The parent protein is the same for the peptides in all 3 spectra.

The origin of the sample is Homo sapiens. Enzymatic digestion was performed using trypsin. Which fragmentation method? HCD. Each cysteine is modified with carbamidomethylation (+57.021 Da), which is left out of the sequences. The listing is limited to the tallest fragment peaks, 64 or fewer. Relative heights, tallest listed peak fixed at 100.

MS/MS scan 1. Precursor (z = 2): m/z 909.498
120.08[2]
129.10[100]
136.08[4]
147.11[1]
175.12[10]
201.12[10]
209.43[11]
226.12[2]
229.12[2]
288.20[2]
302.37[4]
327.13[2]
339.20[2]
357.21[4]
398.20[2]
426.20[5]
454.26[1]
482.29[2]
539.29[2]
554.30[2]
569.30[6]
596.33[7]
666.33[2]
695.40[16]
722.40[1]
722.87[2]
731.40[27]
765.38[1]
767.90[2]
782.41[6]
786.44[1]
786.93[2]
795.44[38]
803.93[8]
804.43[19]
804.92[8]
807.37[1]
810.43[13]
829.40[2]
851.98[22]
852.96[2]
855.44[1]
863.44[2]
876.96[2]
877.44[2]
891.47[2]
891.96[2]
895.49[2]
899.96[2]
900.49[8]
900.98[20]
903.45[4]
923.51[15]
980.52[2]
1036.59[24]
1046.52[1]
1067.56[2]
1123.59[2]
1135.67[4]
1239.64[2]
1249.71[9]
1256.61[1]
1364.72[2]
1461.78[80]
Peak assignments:
175.12: y1+ +R
288.20: y2+ +I
482.29: y4+ +GH
596.33: y5+ +N
695.40: y6+ +V
810.43: y7+ +D
923.51: y8+ +L
1036.59: y9+ +L
1135.67: y10+ +V
1249.71: y11+ +N
1364.72: y12+ +D
1461.78: y13+ +P
731.40: y13++
795.44: y14++ +K
851.98: y15++ +I
229.12: b2+ +DI
357.21: b3+ +K
454.26: b4+ +P
569.30: b5+ +D
782.41: b7+ +NV
895.49: b8+ +L
1123.59: b10+ +LD
722.40: y13-H2O++
722.87: y13-NH3++
786.44: y14-H2O++
786.93: y14-NH3++
339.20: b3-H2O+
765.38: b7-NH3+
201.12: a2+
900.49: precursor-H2O++
900.98: precursor-NH3++
327.13: internal PDN
539.29: internal PDNVL
Suggested sequence: DIKPDNVLLDVNGHIR
Confidence in the match: 99%

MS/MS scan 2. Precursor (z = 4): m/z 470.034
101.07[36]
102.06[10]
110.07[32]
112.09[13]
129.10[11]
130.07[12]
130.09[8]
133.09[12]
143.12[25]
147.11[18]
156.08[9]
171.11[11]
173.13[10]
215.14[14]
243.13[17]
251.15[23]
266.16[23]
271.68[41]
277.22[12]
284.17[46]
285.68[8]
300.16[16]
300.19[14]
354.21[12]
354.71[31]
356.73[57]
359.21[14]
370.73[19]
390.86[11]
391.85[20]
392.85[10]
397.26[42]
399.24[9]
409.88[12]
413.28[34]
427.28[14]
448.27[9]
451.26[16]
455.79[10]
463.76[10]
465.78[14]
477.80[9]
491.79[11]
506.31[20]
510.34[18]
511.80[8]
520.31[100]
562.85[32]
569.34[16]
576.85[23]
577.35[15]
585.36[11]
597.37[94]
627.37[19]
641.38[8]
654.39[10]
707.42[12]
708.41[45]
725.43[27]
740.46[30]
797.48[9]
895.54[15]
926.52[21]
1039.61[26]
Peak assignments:
147.11: y1+ +K
284.17: y2+ +H
397.26: y3+ +L
510.34: y4+ +I
597.37: y5+ +S
725.43: y6+ +Q
895.54: y8+ +GL
448.27: y8++
569.34: y10++ +LE
654.39: y12++ +GI
285.68: b4++
627.37: b5+ +G
740.46: b6+ +I
370.73: b6++
427.28: b7++ +L
491.79: b8++ +E
1039.61: b9+ +G
520.31: b9++
576.85: b10++ +L
797.48: b14++
129.10: y1-H2O+
130.09: y1-NH3+
266.16: y2-H2O+
707.42: y6-H2O+
708.41: y6-NH3+
354.21: y6-H2O++
354.71: y6-NH3++
511.80: b9-NH3++
465.78: precursor-NH3++++
143.12: internal GI-CO
171.11: internal GI
215.14: internal LE-CO
243.13: internal LE
251.15: internal LH
300.16: internal LEG
101.07: Imm-Q
102.06: Imm-E
110.07: Imm-H
112.09: Imm-R-NH3
Suggested sequence: RKWVGILEGLQSILHK
Confidence in the match: 99%

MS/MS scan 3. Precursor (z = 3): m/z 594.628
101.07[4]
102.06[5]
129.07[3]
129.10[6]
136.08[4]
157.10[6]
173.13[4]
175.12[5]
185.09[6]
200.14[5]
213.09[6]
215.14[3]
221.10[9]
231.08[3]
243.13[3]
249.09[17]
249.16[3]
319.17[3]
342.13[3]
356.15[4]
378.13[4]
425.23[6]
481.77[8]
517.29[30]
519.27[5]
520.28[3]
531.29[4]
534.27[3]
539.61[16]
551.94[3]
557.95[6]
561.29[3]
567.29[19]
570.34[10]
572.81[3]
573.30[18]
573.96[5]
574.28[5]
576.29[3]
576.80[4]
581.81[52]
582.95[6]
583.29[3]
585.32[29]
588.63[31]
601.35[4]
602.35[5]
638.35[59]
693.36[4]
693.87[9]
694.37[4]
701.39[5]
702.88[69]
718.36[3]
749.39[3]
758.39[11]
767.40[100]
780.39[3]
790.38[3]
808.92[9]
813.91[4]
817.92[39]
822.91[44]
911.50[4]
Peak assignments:
175.12: y1+ +R
319.17: y3+ +GS
693.36: y7+
425.23: y8++ +R
481.77: y9++ +L
517.29: y10++ +A
581.81: y11++ +E
638.35: y12++ +L
702.88: y13++ +E
767.40: y14++ +E
817.92: y15++ +T
249.09: b2+ +M[Oxidation]T
378.13: b3+ +E
572.81: y11-H2O++
573.30: y11-NH3++
693.87: y13-H2O++
694.37: y13-NH3++
758.39: y14-H2O++
808.92: y15-H2O++
185.09: b2-CH4SO+
231.08: b2-H2O+
221.10: a2+
588.63: precursor-H2O+++
215.14: internal EL-CO
243.13: internal EL
102.06: Imm-E
Suggested sequence: M[Oxidation]TEELEALRSSSLGSR
Confidence in the match: 99%

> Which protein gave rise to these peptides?
Serine/threonine-protein kinase MRCK beta (CDC42BPB, Q9Y5S2).